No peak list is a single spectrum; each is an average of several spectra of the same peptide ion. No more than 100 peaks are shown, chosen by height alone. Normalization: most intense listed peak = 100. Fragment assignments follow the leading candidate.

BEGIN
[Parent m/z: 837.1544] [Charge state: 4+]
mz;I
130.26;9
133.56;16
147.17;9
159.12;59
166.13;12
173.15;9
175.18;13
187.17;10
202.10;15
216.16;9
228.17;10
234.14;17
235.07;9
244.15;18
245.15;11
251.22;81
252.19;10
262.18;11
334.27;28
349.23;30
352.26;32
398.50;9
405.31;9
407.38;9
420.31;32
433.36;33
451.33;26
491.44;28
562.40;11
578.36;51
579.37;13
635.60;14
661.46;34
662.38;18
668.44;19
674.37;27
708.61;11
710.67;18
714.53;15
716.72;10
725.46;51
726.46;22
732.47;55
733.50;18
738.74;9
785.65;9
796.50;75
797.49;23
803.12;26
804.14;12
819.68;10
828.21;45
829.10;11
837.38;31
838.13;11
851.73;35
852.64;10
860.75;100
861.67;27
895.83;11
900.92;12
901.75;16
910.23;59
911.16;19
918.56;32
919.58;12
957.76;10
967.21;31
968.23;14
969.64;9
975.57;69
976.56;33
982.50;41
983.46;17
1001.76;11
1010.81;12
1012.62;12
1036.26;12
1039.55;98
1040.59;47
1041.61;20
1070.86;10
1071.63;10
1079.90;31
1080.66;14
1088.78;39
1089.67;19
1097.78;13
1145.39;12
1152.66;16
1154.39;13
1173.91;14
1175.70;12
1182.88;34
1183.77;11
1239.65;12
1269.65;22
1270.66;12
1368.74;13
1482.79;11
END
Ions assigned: 175.18 [y1], 262.18 [y2], 349.23 [y3], 420.31 [y4], 491.44 [y5], 578.36 [y6], 725.46 [y7], 796.50 [y8], 982.50 [y9], 1039.55 [y10], 1152.66 [y11], 1239.65 [y12], 251.22 [b2], 352.26 [b3], 451.33 [b4], 661.46 [b6], 1012.62 [b9], 710.67 [b12++], 803.12 [b14++], 860.75 [b15++], 910.23 [b16++], 967.21 [b17++], 1010.81 [b18++], 1097.78 [b20++], 1154.39 [b21++], 1182.88 [b22++], 334.27 [b3-H2O], 433.36 [b4-H2O], 851.73 [b15-H2O++], 1001.76 [b18-H2O++], 1088.78 [b20-H2O++], 159.12 [W immonium], 579.37 [y6 M+1], 662.38 [b6 M+1], 726.46 [y7 M+1], 797.49 [y8 M+1], 983.46 [y9 M+1], 1040.59 [y10 M+1]
Suggested sequence: LHTVPLVDHPFYGQDVNSSSLGWAM[Oxidation]SAASSR
Reliability: 0.99
Elemental formula: C147H221N41O47S; Calculated mass: 3344.5884 Da; Bonds covered: 23 of 30; Residues the ladder does not order: L1-H2, P5-L6, V7-H9, P10-Y12, G13-Q14

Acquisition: Species sampled: Zea mays. Precursors were fragmented using HCD. Low-resolution MS/MS; allow 0.5 m/z on fragment masses.